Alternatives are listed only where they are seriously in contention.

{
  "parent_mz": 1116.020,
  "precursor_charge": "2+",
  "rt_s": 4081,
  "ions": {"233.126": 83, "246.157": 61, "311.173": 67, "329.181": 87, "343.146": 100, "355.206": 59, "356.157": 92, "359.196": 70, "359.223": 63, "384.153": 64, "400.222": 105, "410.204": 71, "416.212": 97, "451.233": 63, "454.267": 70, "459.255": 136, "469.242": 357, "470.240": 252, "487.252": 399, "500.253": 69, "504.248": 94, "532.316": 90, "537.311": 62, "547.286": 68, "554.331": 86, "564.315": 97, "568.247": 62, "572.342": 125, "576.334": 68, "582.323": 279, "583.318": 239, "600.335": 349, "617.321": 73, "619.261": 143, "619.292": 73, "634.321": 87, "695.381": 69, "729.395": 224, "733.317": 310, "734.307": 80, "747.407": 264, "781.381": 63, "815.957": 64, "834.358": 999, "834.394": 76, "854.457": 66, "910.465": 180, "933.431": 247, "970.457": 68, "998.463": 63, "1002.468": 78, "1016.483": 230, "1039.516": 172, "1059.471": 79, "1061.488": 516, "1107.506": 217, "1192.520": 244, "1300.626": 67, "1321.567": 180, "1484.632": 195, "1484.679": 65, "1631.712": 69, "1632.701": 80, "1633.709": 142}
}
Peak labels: 246.157 y_2; 311.173 b_3-18; 329.181 b_3; 416.212 b_4; 459.255 a_5; 469.242 b_5-18; 487.252 b_5; 572.342 a_6; 582.323 b_6-18; 583.318 b_6-17; 600.335 b_6; 729.395 b_7-18; 747.407 b_7; 834.394 y_7; 910.465 b_8; 1039.516 b_9; 1107.506 parent-17^2; 1484.679 y_12; 1631.712 y_13
Leading candidate: LSQSALFYEMQVTKDDEAR, 90%
Mods: none
Explained intensity: 37%
Bond coverage: 9 of 18
Protein: Fucose isomerase (XAT740_LOCUS57766, A0A816FUG8)
Location: 218-236
Precursor neutral mass: 2230.025 Da
Order taken from the database: L1-Q3, M10-V12, T13-E17, A18-R19

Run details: Sample from Adineta vaga. The sample: material: whole animal soluble protein extract. Peptides were produced with trypsin as the protease. The instrument in this experiment was timsTOF Pro.